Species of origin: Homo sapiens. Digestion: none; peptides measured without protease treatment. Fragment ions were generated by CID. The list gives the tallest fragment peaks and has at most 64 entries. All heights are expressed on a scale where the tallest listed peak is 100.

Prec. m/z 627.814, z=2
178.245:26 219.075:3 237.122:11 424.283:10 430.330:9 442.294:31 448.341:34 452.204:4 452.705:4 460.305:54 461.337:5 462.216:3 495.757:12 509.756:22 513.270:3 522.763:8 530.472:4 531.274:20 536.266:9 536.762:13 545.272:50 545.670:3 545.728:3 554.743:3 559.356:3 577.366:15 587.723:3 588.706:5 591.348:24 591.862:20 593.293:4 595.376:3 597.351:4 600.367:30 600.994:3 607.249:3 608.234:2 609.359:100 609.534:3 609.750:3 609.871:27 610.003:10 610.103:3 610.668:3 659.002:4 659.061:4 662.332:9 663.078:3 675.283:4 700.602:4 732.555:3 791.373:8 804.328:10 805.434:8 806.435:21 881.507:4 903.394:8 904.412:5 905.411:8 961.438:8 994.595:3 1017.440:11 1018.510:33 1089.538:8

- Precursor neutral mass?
  The expression (m/z − 1.00728) × 2 evaluates to 1253.613 Da.

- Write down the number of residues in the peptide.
  10 amino acid residues.

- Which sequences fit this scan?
  KM(+15.99)WSIENIAF
Certainty: 98%

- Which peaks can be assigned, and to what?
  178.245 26 ?
219.075 3 ?
237.122 11 y2
424.283 10 ?
430.330 9 ?
442.294 31 ?
448.341 34 ?
452.204 4 ?
452.705 4 ?
460.305 54 ?
461.337 5 ?
462.216 3 b3
495.757 12 ?
509.756 22 b8^2+
513.270 3 ?
522.763 8 ?
530.472 4 ?
531.274 20 ?
536.266 9 b9-H2O^2+
536.762 13 b9-NH3^2+
545.272 50 b9^2+
545.670 3 ?
545.728 3 ?
554.743 3 ?
559.356 3 ?
577.366 15 ?
587.723 3 ?
588.706 5 ?
591.348 24 ?
591.862 20 ?
593.293 4 y5
595.376 3 ?
597.351 4 ?
600.367 30 ?
600.994 3 ?
607.249 3 ?
608.234 2 ?
609.359 100 ?
609.534 3 ?
609.750 3 ?
609.871 27 ?
610.003 10 ?
610.103 3 ?
610.668 3 ?
659.002 4 ?
659.061 4 ?
662.332 9 b5
663.078 3 ?
675.283 4 ?
700.602 4 ?
732.555 3 ?
791.373 8 b6
804.328 10 ?
805.434 8 ?
806.435 21 ?
881.507 4 ?
903.394 8 ?
904.412 5 ?
905.411 8 b7
961.438 8 ?
994.595 3 ?
1017.440 11 ?
1018.510 33 b8
1089.538 8 b9

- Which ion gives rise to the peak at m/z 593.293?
  The peak at m/z 593.293 is the ion y5, which here means the last 5 residues (ENIAF), charge 1+.

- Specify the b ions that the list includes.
  b3, b5, b6, b7, b8 and b9.

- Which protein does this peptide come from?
  Nicotinamide phosphoribosyltransferase (NAMPT, P43490), residues 371 to 380.